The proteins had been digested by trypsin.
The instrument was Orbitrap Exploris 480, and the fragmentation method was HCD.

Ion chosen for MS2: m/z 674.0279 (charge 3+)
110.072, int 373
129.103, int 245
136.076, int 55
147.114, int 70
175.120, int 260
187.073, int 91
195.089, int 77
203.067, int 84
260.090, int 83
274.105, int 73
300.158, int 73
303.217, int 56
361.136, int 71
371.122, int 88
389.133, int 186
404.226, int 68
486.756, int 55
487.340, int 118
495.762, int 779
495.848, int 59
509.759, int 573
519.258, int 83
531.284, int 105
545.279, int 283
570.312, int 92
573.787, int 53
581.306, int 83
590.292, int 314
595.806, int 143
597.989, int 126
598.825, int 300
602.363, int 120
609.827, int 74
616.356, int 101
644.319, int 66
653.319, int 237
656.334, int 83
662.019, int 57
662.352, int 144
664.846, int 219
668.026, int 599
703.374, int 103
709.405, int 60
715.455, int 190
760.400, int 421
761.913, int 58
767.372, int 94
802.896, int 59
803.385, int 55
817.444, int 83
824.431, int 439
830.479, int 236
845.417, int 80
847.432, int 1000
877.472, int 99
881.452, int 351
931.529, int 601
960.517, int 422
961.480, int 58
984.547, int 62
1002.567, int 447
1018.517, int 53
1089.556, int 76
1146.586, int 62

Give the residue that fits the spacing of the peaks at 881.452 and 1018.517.
The gap amounts to 137.065; the matching residue is histidine (H) at residue mass 137.059.

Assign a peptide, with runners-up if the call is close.
IDRNPLDGHATDLDAIKR - very strong, 99%

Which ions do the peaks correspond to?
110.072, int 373 H immonium
129.103, int 245 ?
136.076, int 55 ?
147.114, int 70 ?
175.120, int 260 y1
187.073, int 91 internal-DA
195.089, int 77 internal-GH
203.067, int 84 ?
260.090, int 83 ?
274.105, int 73 ?
300.158, int 73 internal-LDA
303.217, int 56 y2
361.136, int 71 ?
371.122, int 88 ?
389.133, int 186 ?
404.226, int 68 ?
486.756, int 55 ?
487.340, int 118 y4
495.762, int 779 ?
495.848, int 59 ?
509.759, int 573 b9++
519.258, int 83 ?
531.284, int 105 ?
545.279, int 283 b10++
570.312, int 92 y10++
573.787, int 53 ?
581.306, int 83 ?
590.292, int 314 ?
595.806, int 143 b11++
597.989, int 126 y16+++
598.825, int 300 y11++
602.363, int 120 y5
609.827, int 74 ?
616.356, int 101 ?
644.319, int 66 b12-H2O++
653.319, int 237 b12++
656.334, int 83 y12++
662.019, int 57 ?
662.352, int 144 ?
664.846, int 219 ?
668.026, int 599 precursor-H2O+++
703.374, int 103 ?
709.405, int 60 b6
715.455, int 190 y6
760.400, int 421 ?
761.913, int 58 ?
767.372, int 94 b14++
802.896, int 59 b15++
803.385, int 55 ?
817.444, int 83 ?
824.431, int 439 b7
830.479, int 236 y7
845.417, int 80 ?
847.432, int 1000 ?
877.472, int 99 ?
881.452, int 351 b8
931.529, int 601 y8
960.517, int 422 ?
961.480, int 58 ?
984.547, int 62 y9-H2O
1002.567, int 447 y9
1018.517, int 53 b9
1089.556, int 76 b10
1146.586, int 62 ?
Likely co-fragmented peptide: SDGELSGLADQTR, 2+, precursor 674.82. Ions: b2 203.067, b3 260.090, b4 389.133, y3 404.226, y4 519.258, y5 590.292, y6 703.374, y7 760.400, y8 847.432, y9 960.517, y11 1146.586